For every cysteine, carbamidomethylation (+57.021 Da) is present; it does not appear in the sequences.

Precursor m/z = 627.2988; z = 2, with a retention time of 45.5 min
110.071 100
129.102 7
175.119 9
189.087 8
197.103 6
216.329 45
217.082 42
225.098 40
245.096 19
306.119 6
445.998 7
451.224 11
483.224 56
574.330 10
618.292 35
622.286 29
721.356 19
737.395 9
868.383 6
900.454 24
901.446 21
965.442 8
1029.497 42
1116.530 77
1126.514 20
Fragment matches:
175.119: y_1 +R
574.330: y_5
737.395: y_6 +Y
900.454: y_7 +Y
1029.497: y_8 +E
1116.530: y_9 +S
225.098: b_2 +HS
197.103: a_2
618.292: precursor-H2O²⁺
110.071: imm. H
Top candidate: HSEYYLQSAR
Confidence: 0.99
Competing matches: nothing close
Modified residues: none
Calculated mass: 1252.5836 Da
Intensity explained: 54%
Backbone bonds with an ion: 6 of 9
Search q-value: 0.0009
Protein: Orotate phosphoribosyltransferase (pyrE, B9L7A1)
Location: 26-35
Measured neutral mass: 1252.583 Da
Likely also present: SEAPM[Oxidation]VGTGMEK [z=2] - b_2 217.082, y_6 622.286, y_7 721.356, y_8 868.383, y_9 965.442

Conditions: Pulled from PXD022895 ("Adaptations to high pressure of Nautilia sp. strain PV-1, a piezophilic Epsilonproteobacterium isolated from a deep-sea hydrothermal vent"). Species sampled: Nautilia sp. PV-1. Experimental condition: strain: PV-1; material: cells; genome: NZ_CP026530. The digest was prepared with trypsin. MS used: Q Exactive HF.